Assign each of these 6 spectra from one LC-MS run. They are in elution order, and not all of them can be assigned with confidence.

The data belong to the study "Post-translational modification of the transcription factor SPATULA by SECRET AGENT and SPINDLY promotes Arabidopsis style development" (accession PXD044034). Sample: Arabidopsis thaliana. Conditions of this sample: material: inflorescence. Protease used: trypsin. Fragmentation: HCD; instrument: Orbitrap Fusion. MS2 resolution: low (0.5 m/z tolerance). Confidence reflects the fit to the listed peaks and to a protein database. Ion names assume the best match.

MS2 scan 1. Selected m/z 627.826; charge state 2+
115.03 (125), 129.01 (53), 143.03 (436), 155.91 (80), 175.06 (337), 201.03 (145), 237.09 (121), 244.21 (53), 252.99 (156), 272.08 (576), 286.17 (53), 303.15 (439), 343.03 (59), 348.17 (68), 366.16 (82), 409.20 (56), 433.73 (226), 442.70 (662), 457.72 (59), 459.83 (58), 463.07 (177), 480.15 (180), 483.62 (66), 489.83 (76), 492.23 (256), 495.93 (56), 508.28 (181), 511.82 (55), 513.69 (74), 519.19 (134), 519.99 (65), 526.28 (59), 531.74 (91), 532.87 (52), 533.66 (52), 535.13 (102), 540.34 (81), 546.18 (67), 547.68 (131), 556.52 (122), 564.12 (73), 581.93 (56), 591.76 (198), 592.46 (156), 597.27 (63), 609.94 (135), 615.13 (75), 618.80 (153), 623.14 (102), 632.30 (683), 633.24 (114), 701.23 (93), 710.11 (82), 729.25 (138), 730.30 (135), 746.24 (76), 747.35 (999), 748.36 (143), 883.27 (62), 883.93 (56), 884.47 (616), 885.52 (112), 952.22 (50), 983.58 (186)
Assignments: 175.06: y1 +R; 303.15: y2 +K; 519.19: y4 +SE; 632.30: y5 +L; 747.35: y6 +N[Deamidated]; 884.47: y7 +H; 442.70: y7^2; 983.58: y8 +V; 492.23: y8^2; 592.46: y10^2 +AE; 143.03: b2 +AA; 272.08: b3 +E; 508.28: b5 +VH; 623.14: b6 +N[Deamidated]; 286.17: y2-NH3; 115.03: a2; 244.21: a3; 618.80: prec-H2O^2; 633.24: y5 M+1; 748.36: y6 M+1; 885.52: y7 M+1
Putative peptide: AAEVHN[Deamidated]LSEKR - confident
Molecular formula: C52H87N17O19
Matched intensity: 62%
Bond coverage: 9 of 10

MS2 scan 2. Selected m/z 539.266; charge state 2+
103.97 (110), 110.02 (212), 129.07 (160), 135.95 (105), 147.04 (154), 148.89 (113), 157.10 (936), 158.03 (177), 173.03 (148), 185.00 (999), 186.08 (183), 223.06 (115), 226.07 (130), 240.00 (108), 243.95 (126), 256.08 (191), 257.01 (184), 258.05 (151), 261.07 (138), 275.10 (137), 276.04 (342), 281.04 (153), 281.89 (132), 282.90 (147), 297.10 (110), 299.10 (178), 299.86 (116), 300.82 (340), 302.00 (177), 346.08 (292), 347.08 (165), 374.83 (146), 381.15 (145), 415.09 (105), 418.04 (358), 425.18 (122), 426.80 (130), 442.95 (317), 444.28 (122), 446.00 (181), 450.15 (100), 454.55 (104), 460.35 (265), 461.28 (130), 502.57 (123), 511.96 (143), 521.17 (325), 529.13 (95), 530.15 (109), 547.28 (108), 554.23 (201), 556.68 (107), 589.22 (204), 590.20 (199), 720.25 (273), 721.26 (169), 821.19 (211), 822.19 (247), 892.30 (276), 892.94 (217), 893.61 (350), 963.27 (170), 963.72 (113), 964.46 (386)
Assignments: 147.04: y1 +K; 275.10: y2 +Q; 346.08: y3 +A; 822.19: y7; 893.61: y8 +A; 964.46: y9 +A; 185.00: b2 +IA; 256.08: b3 +A; 442.95: y4-H2O; 157.10: a2; 530.15: prec-H2O^2; 103.97: imm(M)
Putative peptide: IAATMEN[Deamidated]AQK - likely; or IAATMENAQ[Deamidated]K - unlikely

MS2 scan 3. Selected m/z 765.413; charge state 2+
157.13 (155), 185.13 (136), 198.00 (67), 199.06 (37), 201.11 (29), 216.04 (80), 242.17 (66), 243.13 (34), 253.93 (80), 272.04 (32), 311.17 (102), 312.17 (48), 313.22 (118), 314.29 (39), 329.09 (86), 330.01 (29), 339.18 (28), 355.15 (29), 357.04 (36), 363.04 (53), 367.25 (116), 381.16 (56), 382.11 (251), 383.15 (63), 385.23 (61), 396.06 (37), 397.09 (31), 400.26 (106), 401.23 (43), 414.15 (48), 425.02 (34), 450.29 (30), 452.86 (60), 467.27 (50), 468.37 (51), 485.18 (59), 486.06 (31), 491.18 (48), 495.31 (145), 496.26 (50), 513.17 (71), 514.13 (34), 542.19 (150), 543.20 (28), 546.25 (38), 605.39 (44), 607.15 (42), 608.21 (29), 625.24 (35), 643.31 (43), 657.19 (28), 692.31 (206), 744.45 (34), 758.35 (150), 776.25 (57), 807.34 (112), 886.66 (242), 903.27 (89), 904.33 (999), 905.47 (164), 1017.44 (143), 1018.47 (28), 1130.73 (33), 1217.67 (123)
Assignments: 363.04: y3 +TDK; 491.18: y4 +K; 605.39: y5 +N; 692.31: y6 +S; 807.34: y7 +N[Deamidated]; 904.33: y8 +P; 452.86: y8^2; 1017.44: y9 +I; 1130.73: y10 +L; 1217.67: y11 +S; 185.13: b2 +AL; 313.22: b3 +Q; 400.26: b4 +S; 513.17: b5 +L; 382.11: b4-H2O; 495.31: b5-H2O; 157.13: a2; 485.18: a5; 905.47: y8 M+1; 1018.47: y9 M+1
Putative peptide: ALQSLIPN[Deamidated]SNKTDK - probable
Molecular formula: C65H112N18O24
Matched intensity: 55%
Bond coverage: 10 of 13

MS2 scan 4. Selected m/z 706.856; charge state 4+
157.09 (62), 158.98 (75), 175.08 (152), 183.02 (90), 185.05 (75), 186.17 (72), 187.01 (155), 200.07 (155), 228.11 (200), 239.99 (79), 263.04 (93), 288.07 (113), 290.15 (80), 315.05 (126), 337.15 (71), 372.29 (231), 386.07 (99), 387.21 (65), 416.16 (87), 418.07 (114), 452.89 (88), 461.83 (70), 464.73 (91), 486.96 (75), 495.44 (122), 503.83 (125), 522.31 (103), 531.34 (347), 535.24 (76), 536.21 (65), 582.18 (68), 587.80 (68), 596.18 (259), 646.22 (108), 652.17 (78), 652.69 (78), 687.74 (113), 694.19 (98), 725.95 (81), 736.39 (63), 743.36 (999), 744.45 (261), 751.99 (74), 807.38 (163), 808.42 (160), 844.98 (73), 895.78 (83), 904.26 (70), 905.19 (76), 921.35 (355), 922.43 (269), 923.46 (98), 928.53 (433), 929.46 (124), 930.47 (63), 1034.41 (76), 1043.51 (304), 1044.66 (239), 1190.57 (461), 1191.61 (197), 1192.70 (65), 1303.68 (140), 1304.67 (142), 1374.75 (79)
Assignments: 175.08: y1 +R; 290.15: y2 +D; 418.07: y3 +K; 531.34: y4 +L; 646.22: y5 +D; 743.36: y6 +P; 372.29: y6^2; 928.53: y8 +GQ; 464.73: y8^2; 1043.51: y9 +D; 522.31: y9^2; 1190.57: y10 +F; 1303.68: y11 +L; 1374.75: y12 +A; 687.74: y12^2; 844.98: y15^2 +GEQ; 895.78: y16^2 +T; 228.11: b2 +LN; 535.24: b5 +IGH; 736.39: b7 +SN; 807.38: b8 +A; 921.35: b9 +N; 1034.41: b10 +I; 157.09: y1-H2O; 200.07: a2; 744.45: y6 M+1; 922.43: b9 M+1; 929.46: y8 M+1; 1191.61: y10 M+1
Putative peptide: LNIGHSNANITGEQALFDGQPDLKDR with an M+1 precursor - likely; or LNIGHSNAN[Deamidated]ITGEQALFDGQPDLKDR - unlikely

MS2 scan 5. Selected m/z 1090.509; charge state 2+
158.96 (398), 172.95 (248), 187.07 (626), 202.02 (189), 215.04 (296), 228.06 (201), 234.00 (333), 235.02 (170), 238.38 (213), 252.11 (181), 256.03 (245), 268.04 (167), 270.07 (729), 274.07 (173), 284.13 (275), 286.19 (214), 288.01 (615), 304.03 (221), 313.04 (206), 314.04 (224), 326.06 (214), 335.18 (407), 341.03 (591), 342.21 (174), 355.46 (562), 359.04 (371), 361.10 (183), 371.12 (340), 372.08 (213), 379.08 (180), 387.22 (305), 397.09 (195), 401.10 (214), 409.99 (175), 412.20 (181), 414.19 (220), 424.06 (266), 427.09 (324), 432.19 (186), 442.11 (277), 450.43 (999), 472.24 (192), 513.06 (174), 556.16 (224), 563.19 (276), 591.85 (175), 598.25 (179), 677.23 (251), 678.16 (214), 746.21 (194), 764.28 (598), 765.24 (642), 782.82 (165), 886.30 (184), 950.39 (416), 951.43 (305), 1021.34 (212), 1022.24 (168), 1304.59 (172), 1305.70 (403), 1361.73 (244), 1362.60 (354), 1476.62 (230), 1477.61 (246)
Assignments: 234.00: y2 +SK; 335.18: y3 +T; 563.19: y5 +ID; 677.23: y6 +N; 764.28: y7 +S; 950.39: y8 +W; 1021.34: y9 +A; 1304.59: y11 +PW; 1476.62: y13 +N[Deamidated]G; 187.07: b2 +GE; 288.01: b3 +T; 359.04: b4 +A; 432.19: y4-H2O; 746.21: y7-H2O; 270.07: b3-H2O; 341.03: b4-H2O; 472.24: b5-H2O; 951.43: y8 M+1; 1022.24: y9 M+1; 1477.61: y13 M+1
Putative peptide: GETAMTIN[Deamidated]GPWAWSNIDTSK - probable
Molecular formula: C95H142N24O33S
Matched intensity: 38%
Bond coverage: 12 of 19

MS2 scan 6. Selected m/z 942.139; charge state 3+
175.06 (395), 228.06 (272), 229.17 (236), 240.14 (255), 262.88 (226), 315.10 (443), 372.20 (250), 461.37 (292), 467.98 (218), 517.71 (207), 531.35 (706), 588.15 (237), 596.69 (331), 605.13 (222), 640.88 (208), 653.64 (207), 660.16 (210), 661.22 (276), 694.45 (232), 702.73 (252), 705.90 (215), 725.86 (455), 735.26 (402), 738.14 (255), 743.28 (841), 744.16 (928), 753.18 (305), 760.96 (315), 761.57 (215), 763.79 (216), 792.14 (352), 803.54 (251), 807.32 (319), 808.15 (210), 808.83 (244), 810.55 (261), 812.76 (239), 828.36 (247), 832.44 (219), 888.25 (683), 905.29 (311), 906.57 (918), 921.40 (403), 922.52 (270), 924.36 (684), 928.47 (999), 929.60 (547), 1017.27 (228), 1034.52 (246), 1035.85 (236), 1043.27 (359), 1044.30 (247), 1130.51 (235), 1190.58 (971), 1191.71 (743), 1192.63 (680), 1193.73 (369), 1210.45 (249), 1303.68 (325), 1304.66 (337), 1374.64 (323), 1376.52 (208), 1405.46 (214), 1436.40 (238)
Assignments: 175.06: y1 +R; 531.35: y4 +LKD; 743.28: y6 +PD; 372.20: y6^2; 928.47: y8 +GQ; 1043.27: y9 +D; 1190.58: y10 +F; 1303.68: y11 +L; 1374.64: y12 +A; 763.79: y21^3; 828.36: y23^3 +GH; 228.06: b2 +LN; 807.32: b8; 921.40: b9 +N; 461.37: b9^2; 1034.52: b10 +I; 517.71: b10^2; 596.69: b12^2 +TG; 661.22: b13^2 +E; 760.96: b15^2 +QA; 808.83: b16-NH3^2 or b16-H2O^2; 808.15: b8 M+1; 922.52: b9 M+1; 929.60: y8 M+1; 1044.30: y9 M+1; 1191.71: y10 M+1
Putative peptide: LNIGHSNANITGEQALFDGQPDLKDR with an M+1 precursor - probable
Molecular formula: C120H191N37O42
Matched intensity: 46%
Bond coverage: 16 of 25